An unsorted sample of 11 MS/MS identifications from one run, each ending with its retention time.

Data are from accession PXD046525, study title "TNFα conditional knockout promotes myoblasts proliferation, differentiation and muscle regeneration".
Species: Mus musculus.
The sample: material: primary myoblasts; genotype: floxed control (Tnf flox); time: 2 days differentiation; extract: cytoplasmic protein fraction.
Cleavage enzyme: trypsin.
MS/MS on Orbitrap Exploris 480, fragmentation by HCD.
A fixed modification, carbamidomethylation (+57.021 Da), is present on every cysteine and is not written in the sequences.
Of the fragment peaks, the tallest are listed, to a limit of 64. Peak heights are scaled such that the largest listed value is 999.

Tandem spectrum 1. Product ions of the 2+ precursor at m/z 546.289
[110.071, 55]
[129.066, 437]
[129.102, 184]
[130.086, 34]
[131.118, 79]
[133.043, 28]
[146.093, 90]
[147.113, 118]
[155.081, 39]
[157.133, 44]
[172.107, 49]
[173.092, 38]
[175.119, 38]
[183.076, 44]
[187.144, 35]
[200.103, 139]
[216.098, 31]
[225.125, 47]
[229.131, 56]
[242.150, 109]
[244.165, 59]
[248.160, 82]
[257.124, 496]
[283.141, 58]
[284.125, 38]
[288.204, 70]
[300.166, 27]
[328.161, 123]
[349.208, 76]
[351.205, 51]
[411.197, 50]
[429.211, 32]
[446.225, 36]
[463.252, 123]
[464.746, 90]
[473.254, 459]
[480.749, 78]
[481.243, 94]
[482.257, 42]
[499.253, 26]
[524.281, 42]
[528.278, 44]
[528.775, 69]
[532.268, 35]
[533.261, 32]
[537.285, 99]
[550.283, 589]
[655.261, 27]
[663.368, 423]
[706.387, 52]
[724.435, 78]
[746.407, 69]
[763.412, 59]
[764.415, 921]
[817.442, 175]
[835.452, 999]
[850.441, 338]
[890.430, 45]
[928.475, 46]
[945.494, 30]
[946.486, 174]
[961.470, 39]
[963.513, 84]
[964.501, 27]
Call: GAQATLSNTTK
Est. probability: 99%
Next best: none found
Fragment ions: y8 = 835.45; y7 = 764.42; y5 = 550.28; b3 = 257.12; y9-H2O^2 = 473.25; b2 = 129.07; y6 = 663.37; y1-H2O = 129.10; y8-H2O = 817.44; y9-NH3 = 946.49; internal AQ = 200.10; y4 = 463.25; b4 = 328.16; y1 = 147.11; prec-H2O^2 = 537.29; y9 = 963.51; y2 = 248.16; y3 = 349.21; y7-H2O = 746.41; a3 = 229.13; b5-H2O = 411.20; internal AQ-CO = 172.11; y9^2 = 482.26; b6-H2O = 524.28; internal AT-H2O = 155.08; internal AT = 173.09; y4-NH3 = 446.23; y5-H2O = 532.27; y1-NH3 = 130.09; y5-NH3 = 533.26; b5 = 429.21; internal NT = 216.10; y9-H2O = 945.49; a4 = 300.17
RT (min): 9.9

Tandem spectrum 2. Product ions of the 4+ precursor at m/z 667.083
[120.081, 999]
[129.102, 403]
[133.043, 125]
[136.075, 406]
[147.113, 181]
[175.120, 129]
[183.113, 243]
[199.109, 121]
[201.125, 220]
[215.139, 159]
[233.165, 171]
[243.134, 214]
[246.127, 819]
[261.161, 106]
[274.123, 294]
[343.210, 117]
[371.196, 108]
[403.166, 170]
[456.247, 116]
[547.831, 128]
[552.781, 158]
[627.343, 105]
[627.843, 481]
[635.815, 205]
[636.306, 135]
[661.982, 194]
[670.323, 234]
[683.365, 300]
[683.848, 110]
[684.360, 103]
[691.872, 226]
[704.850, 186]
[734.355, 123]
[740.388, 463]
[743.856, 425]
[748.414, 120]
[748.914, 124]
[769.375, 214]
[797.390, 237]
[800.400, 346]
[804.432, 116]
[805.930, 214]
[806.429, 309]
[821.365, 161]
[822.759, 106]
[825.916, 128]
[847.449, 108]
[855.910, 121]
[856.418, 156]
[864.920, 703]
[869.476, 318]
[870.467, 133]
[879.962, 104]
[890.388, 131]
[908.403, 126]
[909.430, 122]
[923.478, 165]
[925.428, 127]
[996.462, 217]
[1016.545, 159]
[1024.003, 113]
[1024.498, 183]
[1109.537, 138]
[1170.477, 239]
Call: TPGVTYSDSFDLQCIIKPHYPAR
Est. probability: 99%
Next best: none found
Fragment ions: Imm-F = 120.08; y10^2 = 627.84; y6 = 740.39; Imm-Y = 136.08; y13^2 M+1 = 806.43; y11-NH3^2 = 683.37; y11^2 = 691.87; y13^2 = 805.93; y17^2 M+1 = 1024.50; b8 = 821.37; y14-H2O^2 = 870.47; b9-H2O = 890.39; y1 = 175.12; y9^2 = 547.83; b9 = 908.40; Imm-C(cam) = 133.04; y12^2 M+1 = 748.91; b2 = 199.11; y12^2 = 748.41; y3 = 343.21; b5 = 456.25; y17^2 = 1024.00
RT (min): 70.2

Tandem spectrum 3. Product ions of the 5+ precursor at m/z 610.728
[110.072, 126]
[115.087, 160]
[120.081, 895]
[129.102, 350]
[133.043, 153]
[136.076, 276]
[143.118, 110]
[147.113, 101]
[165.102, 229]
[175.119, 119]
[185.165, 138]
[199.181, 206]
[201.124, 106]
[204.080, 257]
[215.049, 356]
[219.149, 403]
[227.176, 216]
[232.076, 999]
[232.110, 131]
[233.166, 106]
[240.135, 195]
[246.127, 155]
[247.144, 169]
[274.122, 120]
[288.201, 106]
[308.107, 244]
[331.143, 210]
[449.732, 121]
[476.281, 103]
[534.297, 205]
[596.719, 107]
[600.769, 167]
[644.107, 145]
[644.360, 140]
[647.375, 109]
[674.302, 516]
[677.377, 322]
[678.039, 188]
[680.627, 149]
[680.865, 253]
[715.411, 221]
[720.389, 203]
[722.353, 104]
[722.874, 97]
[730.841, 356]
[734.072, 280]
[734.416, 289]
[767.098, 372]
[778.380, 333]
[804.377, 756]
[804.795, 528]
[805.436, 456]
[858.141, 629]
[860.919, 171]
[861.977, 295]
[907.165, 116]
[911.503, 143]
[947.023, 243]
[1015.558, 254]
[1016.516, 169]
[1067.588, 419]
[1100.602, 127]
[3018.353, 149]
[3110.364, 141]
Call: ACVFCLVAVHAVIGDELKPHLSQLTGSK
Est. probability: 99%
Next best: none found
Fragment ions: b2 = 232.08; Imm-F = 120.08; y24^3 = 858.14; y23^3 = 804.80; y15^2 = 805.44; y10 = 1067.59; internal VF-CO = 219.15; y22^3 = 767.10; y1-H2O = 129.10; y19^3 = 677.38; y16^2 = 861.98; y21^3 = 734.07; a2 = 204.08; y19^2 = 1015.56; internal FC = 308.11; y18^2 = 947.02; b3 = 331.14; y10^2 = 534.30; y7 = 720.39; internal VF = 247.14; internal CL-CO = 246.13; Imm-C(cam) = 133.04; y17^2 = 911.50; y21^2 = 1100.60; Imm-H = 110.07; internal CL = 274.12; y25^3 = 907.17; internal LS = 201.12; y1 = 147.11
RT (min): 80.0

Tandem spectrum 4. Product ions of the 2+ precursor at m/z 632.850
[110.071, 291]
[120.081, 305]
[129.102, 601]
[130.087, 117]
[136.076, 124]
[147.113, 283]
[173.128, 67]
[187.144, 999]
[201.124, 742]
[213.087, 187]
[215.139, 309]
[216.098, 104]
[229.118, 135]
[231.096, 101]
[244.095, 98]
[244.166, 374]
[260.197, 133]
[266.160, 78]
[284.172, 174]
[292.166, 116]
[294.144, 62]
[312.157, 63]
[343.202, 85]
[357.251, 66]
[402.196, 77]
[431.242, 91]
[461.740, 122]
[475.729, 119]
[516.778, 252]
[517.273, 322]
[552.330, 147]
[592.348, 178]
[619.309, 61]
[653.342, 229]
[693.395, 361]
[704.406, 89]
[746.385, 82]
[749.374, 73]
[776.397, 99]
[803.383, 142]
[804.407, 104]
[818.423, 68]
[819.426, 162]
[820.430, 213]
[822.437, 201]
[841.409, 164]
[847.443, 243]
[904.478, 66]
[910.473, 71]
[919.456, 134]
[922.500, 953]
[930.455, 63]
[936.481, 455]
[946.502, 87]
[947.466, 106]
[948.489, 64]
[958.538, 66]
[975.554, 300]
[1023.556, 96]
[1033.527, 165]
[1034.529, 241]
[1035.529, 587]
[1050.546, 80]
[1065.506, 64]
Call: TLQPELDALHK
Est. probability: 99%
Next best: none found
Fragment ions: a2 = 187.14; y8 = 922.50; y1-H2O = 129.10; y9-NH3^2 = 517.27; b2 = 215.14; Imm-H = 110.07; y1 = 147.11; y9-H2O^2 = 516.78; y2 = 284.17; y9-NH3 = 1033.53; y1-NH3 = 130.09; y5^2 = 292.17; b3 = 343.20; y2-H2O = 266.16
Probable co-eluting peptide: ETVNETGFQLK, 2+, precursor 633.32. Ions: b2 = 231.10; y2 = 260.20; y5 = 592.35; y6 = 693.40; y7 = 822.44; y8 = 936.48
RT (min): 36.8

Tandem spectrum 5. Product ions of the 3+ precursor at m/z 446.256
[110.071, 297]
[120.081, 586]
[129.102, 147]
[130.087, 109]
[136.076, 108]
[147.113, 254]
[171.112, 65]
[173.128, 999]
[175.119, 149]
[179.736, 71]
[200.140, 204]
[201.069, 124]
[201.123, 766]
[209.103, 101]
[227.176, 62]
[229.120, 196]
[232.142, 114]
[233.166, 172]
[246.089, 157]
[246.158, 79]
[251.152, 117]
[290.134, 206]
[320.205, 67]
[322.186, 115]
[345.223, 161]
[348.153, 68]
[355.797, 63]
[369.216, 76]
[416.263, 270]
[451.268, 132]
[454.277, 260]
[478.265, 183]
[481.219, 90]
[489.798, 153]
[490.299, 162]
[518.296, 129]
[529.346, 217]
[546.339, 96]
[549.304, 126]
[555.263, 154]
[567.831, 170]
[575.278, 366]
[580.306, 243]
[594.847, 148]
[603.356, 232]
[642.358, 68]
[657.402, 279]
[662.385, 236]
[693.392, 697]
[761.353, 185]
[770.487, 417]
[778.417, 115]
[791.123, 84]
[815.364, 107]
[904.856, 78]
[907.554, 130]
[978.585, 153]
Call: MNIAHLQLALGR
Est. probability: 99%
Next best: none found
Fragment ions: y7 = 770.49; Imm-H = 110.07; y6 = 657.40; y4 = 416.26; y8^2 = 454.28; y11^2 = 603.36; y5 = 529.35; y9^2 M+1 = 490.30; y3 = 345.22; b2 = 246.09; y9 = 978.59; y9^2 = 489.80; y1 = 175.12; y11-NH3^2 = 594.85; y8 = 907.55; internal IAH = 322.19; y2 = 232.14; y10^2 = 546.34
RT (min): 60.0

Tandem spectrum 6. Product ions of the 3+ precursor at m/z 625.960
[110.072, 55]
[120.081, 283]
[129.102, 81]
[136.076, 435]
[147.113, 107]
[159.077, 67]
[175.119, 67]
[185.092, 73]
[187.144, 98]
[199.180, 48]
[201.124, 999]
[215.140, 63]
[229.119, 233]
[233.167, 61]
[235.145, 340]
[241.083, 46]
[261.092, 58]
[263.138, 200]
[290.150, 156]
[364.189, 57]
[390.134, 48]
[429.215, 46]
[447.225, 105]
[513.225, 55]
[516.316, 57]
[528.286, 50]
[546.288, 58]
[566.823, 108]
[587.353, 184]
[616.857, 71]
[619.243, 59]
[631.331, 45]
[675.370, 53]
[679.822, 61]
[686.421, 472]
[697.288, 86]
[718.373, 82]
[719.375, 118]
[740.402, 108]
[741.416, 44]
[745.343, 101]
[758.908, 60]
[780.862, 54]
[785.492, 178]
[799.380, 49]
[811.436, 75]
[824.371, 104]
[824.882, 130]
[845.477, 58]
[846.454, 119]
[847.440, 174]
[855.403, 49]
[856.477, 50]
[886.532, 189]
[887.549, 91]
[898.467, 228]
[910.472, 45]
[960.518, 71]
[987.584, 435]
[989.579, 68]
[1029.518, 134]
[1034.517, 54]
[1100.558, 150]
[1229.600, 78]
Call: DISAMEEAMSASLQQHK
Est. probability: 99%
Next best: none found
Fragment ions: a2 = 201.12; b2 = 229.12; y8 = 898.47; y10 = 1100.56; y9 = 1029.52; y6 = 740.40; y1 = 147.11; y15^2 = 824.37; y13^2 = 745.34; y1-H2O = 129.10; y11 = 1229.60; y7 = 811.44; y12^2 = 679.82; Imm-H = 110.07; y14^2 = 780.86; internal MEE = 390.13
RT (min): 66.3

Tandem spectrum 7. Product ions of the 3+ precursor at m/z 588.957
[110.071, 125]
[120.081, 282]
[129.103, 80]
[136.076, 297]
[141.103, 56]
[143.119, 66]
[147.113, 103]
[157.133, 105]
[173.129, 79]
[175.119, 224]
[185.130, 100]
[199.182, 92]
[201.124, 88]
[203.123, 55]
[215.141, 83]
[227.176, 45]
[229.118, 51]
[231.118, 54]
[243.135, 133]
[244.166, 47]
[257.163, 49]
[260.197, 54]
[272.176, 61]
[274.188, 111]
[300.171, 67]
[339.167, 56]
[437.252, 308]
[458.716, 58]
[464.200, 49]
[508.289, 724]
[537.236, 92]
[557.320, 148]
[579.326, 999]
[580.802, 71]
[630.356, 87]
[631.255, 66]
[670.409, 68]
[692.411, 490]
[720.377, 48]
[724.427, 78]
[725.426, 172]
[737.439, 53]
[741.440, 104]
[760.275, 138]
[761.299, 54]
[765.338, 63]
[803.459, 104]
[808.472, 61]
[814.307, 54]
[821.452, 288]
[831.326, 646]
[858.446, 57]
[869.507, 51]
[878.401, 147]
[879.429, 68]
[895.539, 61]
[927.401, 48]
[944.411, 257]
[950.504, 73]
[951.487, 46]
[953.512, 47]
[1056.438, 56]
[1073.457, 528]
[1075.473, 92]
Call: NSYHEEALELAAYVR
Est. probability: 99%
Next best: none found
Fragment ions: y5 = 579.33; y4 = 508.29; b7 = 831.33; b9 = 1073.46; y6 = 692.41; y3 = 437.25; Imm-Y = 136.08; y7 = 821.45; b8 = 944.41; y1 = 175.12; internal LE = 243.14; Imm-H = 110.07; y2 = 274.19; internal AL-CO = 157.13; internal AL = 185.13; b9^2 = 537.24; internal LE-CO = 215.14; b9-NH3 = 1056.44; b7-NH3 = 814.31; b8-NH3^2 = 464.20; y2-NH3 = 257.16
RT (min): 59.3

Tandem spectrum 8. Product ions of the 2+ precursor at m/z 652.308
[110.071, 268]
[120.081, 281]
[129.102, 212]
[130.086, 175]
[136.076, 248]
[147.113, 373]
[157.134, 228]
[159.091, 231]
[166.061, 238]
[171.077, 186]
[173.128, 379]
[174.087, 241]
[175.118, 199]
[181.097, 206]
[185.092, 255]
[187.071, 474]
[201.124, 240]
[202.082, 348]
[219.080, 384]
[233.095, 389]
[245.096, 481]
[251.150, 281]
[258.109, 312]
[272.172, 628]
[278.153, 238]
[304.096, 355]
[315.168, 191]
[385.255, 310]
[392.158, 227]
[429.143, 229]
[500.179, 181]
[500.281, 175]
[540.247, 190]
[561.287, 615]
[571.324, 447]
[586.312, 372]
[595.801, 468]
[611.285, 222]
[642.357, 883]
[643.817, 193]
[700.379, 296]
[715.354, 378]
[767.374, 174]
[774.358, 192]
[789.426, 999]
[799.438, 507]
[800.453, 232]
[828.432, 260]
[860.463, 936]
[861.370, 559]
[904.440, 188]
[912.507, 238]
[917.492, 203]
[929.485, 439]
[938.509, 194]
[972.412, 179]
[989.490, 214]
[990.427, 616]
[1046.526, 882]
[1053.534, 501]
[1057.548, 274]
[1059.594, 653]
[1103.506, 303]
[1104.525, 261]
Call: DMGATLEWQPR
Est. probability: 99%
Next best: none found
Fragment ions: y2 = 272.17; y7 = 929.49; a2 = 219.08; y5 = 715.35; y4 = 586.31; b3 = 304.10; y9 = 1057.55; y6 = 828.43; Imm-W = 159.09; y1 = 175.12
RT (min): 53.6

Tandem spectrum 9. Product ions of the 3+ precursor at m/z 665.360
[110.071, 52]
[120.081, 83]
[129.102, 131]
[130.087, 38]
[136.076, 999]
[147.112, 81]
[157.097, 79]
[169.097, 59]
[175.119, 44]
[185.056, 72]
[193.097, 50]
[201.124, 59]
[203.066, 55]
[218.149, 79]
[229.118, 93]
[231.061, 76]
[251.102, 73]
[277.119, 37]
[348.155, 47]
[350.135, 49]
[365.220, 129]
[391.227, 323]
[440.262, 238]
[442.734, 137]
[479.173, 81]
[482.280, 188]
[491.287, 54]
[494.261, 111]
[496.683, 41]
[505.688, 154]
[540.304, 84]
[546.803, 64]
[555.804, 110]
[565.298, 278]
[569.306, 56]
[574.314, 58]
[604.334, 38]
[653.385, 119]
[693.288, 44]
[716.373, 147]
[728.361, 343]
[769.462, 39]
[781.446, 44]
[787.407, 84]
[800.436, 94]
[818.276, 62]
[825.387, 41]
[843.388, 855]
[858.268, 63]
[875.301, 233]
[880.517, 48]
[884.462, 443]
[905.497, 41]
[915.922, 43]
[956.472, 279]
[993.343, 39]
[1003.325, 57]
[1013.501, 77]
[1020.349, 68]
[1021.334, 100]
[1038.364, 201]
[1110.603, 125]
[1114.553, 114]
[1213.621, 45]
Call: RVFHLQVTEPAFEPPAR
Est. probability: 99%
Next best: none found
Fragment ions: y8 = 884.46; b6^2 = 391.23; y4 = 440.26; b8-H2O^2 = 482.28; y6 = 716.37; y8^2 = 442.73; b9 = 1110.60; b5 = 653.39; y10 = 1114.55; b9^2 = 555.80; y7 = 787.41; b4 = 540.30; b2-NH3^2 = 120.08; y9 = 1013.50; b9-H2O^2 = 546.80; y5 = 569.31; b8^2 = 491.29; Imm-H = 110.07; b7 = 880.52; internal AFE = 348.16; y11 = 1213.62; b6 = 781.45; y1 = 175.12; b10^2 = 604.33
RT (min): 51.7

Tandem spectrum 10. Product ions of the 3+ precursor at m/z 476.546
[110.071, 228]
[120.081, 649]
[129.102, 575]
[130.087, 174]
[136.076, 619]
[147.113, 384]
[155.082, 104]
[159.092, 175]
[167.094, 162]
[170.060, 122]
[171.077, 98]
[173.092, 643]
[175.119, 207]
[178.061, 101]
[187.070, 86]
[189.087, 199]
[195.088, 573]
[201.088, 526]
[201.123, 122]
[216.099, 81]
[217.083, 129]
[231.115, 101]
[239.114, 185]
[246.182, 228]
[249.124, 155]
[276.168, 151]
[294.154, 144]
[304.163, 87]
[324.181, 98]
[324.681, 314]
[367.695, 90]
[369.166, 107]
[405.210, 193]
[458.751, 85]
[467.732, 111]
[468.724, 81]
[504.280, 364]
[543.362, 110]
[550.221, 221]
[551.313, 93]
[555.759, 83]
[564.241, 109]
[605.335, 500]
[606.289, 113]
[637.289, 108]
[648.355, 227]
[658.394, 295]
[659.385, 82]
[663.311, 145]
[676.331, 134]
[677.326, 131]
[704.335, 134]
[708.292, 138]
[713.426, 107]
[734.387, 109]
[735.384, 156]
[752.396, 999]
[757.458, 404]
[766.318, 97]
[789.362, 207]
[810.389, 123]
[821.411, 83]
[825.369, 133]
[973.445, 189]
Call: SETHYFLCNEK
Est. probability: 99%
Next best: none found
Fragment ions: Imm-F = 120.08; Imm-Y = 136.08; y1-H2O = 129.10; y1 = 147.11; Imm-H = 110.07; y4 = 550.22; a2 = 189.09; y7 = 973.45; y1-NH3 = 130.09; y5 = 663.31; b2 = 217.08; y6 = 810.39; y9^2 = 606.29; y8^2 = 555.76
RT (min): 22.5

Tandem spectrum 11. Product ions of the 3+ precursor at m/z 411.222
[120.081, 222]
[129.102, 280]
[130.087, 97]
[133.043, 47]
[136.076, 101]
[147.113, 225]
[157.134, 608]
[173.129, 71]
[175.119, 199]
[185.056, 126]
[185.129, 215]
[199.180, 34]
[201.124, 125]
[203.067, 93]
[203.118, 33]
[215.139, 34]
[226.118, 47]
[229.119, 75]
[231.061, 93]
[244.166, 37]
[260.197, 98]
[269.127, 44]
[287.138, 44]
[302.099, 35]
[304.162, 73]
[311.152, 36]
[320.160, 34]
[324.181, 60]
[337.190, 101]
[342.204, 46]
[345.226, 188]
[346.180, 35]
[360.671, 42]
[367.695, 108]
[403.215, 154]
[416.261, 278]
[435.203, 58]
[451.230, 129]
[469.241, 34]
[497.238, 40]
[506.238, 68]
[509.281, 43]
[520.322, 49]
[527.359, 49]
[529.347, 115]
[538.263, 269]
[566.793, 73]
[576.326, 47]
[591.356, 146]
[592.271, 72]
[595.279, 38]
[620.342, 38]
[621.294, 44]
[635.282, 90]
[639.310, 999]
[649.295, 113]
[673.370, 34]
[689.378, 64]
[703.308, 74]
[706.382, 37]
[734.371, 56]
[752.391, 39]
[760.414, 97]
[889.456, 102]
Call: VDKEACLAGLR
Est. probability: 99%
Next best: none found
Fragment ions: y4 = 416.26; y1 = 175.12; y3 = 345.23; y5 = 529.35; y8 = 889.46; y7 = 760.41; b6 = 703.31; y10^2 = 566.79; y6 = 689.38; Imm-C(cam) = 133.04; y9^2 = 509.28
Probable co-eluting peptide: ALTSFER, 2+, precursor 412.22. Ions: b2 = 185.13; y2 = 304.16; y3 = 451.23; y4 = 538.26; y5 = 639.31; y6 = 752.39
RT (min): 22.5